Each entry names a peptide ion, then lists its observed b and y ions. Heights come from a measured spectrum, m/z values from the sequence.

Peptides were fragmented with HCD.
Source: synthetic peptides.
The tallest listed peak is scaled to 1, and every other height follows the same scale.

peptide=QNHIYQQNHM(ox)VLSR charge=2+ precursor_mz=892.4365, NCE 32
380.168,1.000 b3
1291.621,0.698 y10
493.252,0.404 b4
1128.558,0.381 y9
474.303,0.341 y4
771.386,0.333 y12++
262.151,0.275 y2
175.119,0.257 y1
1404.705,0.239 y11
375.235,0.209 y3
872.441,0.199 y7

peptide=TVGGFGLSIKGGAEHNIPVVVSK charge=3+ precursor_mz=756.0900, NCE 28
1033.573,1.000 y21++
201.123,0.525 b2
628.403,0.455 y6
903.018,0.344 y18++
234.145,0.290 y2
817.965,0.239 y16++
1005.063,0.201 y20++
763.392,0.185 b16++
147.113,0.172 y1
819.934,0.169 b17++
333.213,0.157 y3
258.145,0.118 b3
976.552,0.116 y19++
855.530,0.110 y8
874.507,0.098 y17++
967.528,0.090 b20++
496.798,0.088 y9++
432.282,0.086 y4
706.370,0.084 b15++
315.166,0.084 b4
717.907,0.084 y14++
1306.711,0.063 y13
917.994,0.057 b19++
653.859,0.056 y13++
868.460,0.047 b18++
632.340,0.044 b7
519.256,0.039 b6

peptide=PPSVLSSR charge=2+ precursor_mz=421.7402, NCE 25
373.214,1.000 y7++
745.420,0.605 y7
648.367,0.245 y6
462.267,0.129 y4
561.336,0.079 y5
195.113,0.054 b2
349.183,0.051 y3
282.145,0.025 b3
494.297,0.023 b5
175.119,0.022 y1
381.213,0.020 b4
668.361,0.009 b7
262.151,0.006 y2

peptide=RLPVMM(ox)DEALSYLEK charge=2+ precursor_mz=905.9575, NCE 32
147.113,1.000 y1
276.155,0.899 y2
1059.496,0.691 b9
389.239,0.636 y3
630.310,0.479 b11++
1259.612,0.465 b11
639.335,0.464 y5
1422.676,0.464 b12
530.252,0.441 b9++
552.303,0.439 y4
988.459,0.404 b8
1172.580,0.329 b10
494.733,0.287 b8++
586.794,0.239 b10++
1535.760,0.235 b13
859.416,0.229 b7
270.192,0.225 b2
1664.802,0.196 b14
466.314,0.123 b4
768.383,0.099 b13++

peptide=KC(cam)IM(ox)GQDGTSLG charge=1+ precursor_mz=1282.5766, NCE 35
849.359,1.000 b7
734.332,0.628 y8
734.332,0.628 b6
402.217,0.470 b3
549.251,0.394 y6
549.252,0.394 b4
289.133,0.300 b2
1007.428,0.263 b9
1207.545,0.241 b11
1094.460,0.168 b10
881.367,0.128 y9
906.381,0.093 b8
677.310,0.086 y7

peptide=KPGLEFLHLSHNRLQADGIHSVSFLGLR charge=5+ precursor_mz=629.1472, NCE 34
692.409,1.000 y6
878.509,0.602 y8
672.372,0.392 b6
791.477,0.383 y7
175.119,0.327 y1
508.288,0.320 y9++
672.025,0.268 b18+++
786.424,0.253 y21+++
345.224,0.249 y3
605.377,0.242 y5
785.456,0.231 b7
458.309,0.216 y4
703.043,0.193 y19+++
740.738,0.189 y20+++
895.473,0.154 b24+++
461.761,0.153 b8++
750.402,0.152 y14++
1007.534,0.140 b18++
630.348,0.130 b11++
593.341,0.123 y11++
226.155,0.108 b2
1015.568,0.103 y9
709.720,0.091 b19+++
755.406,0.086 b20+++
525.303,0.060 b5
765.420,0.059 b13++
1054.061,0.054 y19++
674.033,0.050 y18+++
653.018,0.049 b17+++
518.303,0.049 b9++
686.373,0.046 y13++
288.203,0.044 y2
1185.674,0.040 y11
784.417,0.039 b21+++
561.819,0.038 b10++
628.346,0.027 y17+++

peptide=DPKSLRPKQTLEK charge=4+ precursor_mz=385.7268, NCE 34
147.113,1.000 y1
600.359,0.570 y10++
276.155,0.375 y2
389.239,0.322 y3
490.287,0.322 y4
443.273,0.268 y11+++
400.575,0.188 y10+++
422.250,0.181 y7++
422.251,0.181 b11+++
475.624,0.107 y12+++
664.406,0.106 y11++
556.843,0.093 y9++
213.087,0.090 b2
461.777,0.068 b8++
350.873,0.053 b9+++